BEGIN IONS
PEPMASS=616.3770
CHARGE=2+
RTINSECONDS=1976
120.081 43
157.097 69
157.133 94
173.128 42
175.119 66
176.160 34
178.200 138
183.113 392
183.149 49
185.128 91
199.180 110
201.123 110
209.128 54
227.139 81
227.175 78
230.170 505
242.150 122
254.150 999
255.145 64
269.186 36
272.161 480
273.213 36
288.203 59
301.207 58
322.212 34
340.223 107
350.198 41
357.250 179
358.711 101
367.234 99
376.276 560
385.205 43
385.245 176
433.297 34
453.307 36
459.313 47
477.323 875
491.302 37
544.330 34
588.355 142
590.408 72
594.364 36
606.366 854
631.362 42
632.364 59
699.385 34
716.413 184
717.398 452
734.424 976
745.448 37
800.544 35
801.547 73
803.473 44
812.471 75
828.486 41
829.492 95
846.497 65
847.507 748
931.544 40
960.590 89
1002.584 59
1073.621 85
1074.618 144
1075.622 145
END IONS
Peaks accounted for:
m/z 376.28: y1
m/z 477.32: y2
m/z 606.37: y3
m/z 734.42: y4
m/z 847.51: y5
m/z 960.59: y6
m/z 201.12: b2
m/z 272.16: b3
m/z 385.25: b4
m/z 459.31: y2-H2O
m/z 588.36: y3-H2O
m/z 716.41: y4-H2O
m/z 717.40: y4-NH3
m/z 358.71: y4-H2O^2
m/z 829.49: y5-H2O
m/z 183.11: b2-H2O
m/z 254.15: b3-H2O
m/z 367.23: b4-H2O
m/z 173.13: a2
m/z 357.25: a4
m/z 157.13: int(AL-CO)
m/z 185.13: int(AL)
m/z 199.18: int(LL-CO)
m/z 227.18: int(LL)
m/z 242.15: int(LQ)
m/z 230.17: intact tag
Suggested sequence: LSALLQETK(+229.16), probability 99%
Modifications: a TMT 6/10/11-plex tag on K9
Molecular formula: C52[13C]4H99N12[15N]O17
Calculated mass: 1230.7386 Da
Share of listed intensity explained: 79%
Cleavages seen: 7 of 8
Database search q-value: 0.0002
Protein's organism: Mus musculus
Order taken from the database: L1-S2

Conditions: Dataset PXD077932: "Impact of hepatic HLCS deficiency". Sample species: Mus musculus. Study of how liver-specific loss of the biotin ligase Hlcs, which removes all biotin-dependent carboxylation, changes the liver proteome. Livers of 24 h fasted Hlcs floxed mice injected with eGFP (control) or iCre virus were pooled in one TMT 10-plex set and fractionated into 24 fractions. Conditions of this sample: run type: fraction series; material: liver; genotype: Hlcs floxed; time: 24 h fasted; tmt mix: eGFP-injected control and iCre-injected Hlcs liver knockout; fraction: 2. The digestion used trypsin. Data were collected with HCD fragmentation on Orbitrap Fusion Lumos.